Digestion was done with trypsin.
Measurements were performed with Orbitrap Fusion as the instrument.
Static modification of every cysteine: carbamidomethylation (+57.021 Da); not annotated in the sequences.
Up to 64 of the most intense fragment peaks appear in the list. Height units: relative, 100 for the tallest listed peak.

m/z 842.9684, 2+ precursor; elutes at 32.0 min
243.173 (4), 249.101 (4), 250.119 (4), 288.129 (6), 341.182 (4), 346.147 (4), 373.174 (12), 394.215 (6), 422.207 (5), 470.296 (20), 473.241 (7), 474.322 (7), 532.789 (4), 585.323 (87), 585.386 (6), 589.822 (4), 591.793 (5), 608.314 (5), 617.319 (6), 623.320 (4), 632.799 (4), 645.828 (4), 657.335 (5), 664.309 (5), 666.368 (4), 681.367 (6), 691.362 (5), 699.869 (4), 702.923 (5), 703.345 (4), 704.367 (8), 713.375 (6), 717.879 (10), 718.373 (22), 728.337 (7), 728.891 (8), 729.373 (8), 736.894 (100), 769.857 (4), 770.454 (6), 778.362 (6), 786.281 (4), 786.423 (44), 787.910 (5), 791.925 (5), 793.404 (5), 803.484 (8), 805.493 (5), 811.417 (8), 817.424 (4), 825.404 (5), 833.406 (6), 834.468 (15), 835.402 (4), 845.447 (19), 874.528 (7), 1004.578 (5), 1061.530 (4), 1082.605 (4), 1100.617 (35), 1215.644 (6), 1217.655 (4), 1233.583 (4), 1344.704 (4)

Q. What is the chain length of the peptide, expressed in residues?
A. 15 residues long.

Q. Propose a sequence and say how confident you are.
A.
1. IVKEDPEATVETIIK: 99%

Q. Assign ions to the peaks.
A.
736.894: y13²⁺
585.323: b5
786.423: y14²⁺
1100.617: y10
470.296: b4
803.484: y7
811.417: b7
704.367: b13-H2O²⁺
474.322: y4
874.528: y8
713.375: b13²⁺
1215.644: y11
793.404: b7-H2O
1082.605: y10-H2O

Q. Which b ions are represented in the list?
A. b4, b5, b7 and b13.

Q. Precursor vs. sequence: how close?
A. The deviation from the calculated m/z of 842.9720 is -4.3 ppm.

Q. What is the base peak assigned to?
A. The peak at m/z 736.894 is the ion y13²⁺, which here means the last 13 residues (KEDPEATVETIIK), charge 2+.

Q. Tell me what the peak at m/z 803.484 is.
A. The peak at m/z 803.484 comes from y7, that is, the last 7 residues (TVETIIK), charge 1+.